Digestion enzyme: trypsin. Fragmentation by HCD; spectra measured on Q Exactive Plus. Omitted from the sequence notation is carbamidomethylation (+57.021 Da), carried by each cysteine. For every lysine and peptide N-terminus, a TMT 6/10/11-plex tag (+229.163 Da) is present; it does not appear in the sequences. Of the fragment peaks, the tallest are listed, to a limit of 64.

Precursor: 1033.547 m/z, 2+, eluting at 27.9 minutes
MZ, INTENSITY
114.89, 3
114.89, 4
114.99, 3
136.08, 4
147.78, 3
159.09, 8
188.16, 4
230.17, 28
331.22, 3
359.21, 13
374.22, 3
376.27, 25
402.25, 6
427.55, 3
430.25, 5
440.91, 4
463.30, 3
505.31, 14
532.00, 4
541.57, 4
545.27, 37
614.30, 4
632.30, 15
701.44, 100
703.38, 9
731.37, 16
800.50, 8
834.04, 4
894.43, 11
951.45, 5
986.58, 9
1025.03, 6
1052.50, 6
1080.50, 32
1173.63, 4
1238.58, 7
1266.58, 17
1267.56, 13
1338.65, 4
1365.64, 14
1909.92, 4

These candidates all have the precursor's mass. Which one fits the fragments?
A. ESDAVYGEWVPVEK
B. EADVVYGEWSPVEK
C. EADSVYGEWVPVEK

Pick C, EADSVYGEWVPVEK. Ion matches (b and y): 13 for A, 7 for B and 15 for C.

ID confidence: high, 99%
Marked peaks:
y4 701.44
b3 545.27
b8 1080.50
intact tag 230.17
y1 376.27
b9 1266.58
b5 731.37
b4 632.30
y2 505.31
b10 1365.64
b1 359.21
b6 894.43
a5 703.38
y6 986.58
y5 800.50
imm(W) 159.09
a9 1238.58
a2 402.25
a8 1052.50
parent-NH3^2 1025.03
b2 430.25
b7 951.45
b4-H2O 614.30
imm(Y) 136.08
a1 331.22